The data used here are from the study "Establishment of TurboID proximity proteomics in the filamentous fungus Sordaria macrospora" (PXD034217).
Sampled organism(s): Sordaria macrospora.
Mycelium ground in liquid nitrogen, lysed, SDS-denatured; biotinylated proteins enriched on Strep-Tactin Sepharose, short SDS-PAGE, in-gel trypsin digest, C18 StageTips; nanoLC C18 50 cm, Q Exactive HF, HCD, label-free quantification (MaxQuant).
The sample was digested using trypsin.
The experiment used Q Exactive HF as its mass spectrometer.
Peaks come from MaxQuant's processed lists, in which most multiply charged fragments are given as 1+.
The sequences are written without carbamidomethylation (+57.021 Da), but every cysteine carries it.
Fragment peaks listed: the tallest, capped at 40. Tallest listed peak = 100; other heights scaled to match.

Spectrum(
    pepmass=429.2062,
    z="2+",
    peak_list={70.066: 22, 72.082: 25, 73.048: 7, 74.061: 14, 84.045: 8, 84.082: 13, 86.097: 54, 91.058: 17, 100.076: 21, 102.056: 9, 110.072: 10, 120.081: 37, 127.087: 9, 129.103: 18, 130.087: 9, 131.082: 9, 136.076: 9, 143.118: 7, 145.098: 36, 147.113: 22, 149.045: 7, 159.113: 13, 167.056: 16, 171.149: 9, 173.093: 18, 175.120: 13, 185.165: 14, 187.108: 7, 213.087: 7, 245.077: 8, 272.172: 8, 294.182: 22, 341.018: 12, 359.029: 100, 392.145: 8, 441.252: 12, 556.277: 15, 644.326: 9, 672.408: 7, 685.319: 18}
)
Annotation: y1 147.113, y2 294.182, y3 441.252, y4 556.277, y5 685.319, b2 173.093, y1-H2O 129.103, y1-NH3 130.087, a2 145.098, internal EDF 392.145, imm(T) 74.061, imm(E-H2O) 84.045, imm(K-NH3) 84.082, imm(E) 102.056, imm(F) 120.081
First choice: ATEDFFK
ID confidence: almost certain, 99%
Monoisotopic mass: 856.3967 Da
Intensity explained: 38%
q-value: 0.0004
Protein match: UDP-N-acetylglucosamine diphosphorylase (SMACR_12608, A0A8S9A7S6)
Observed mass: 856.398 Da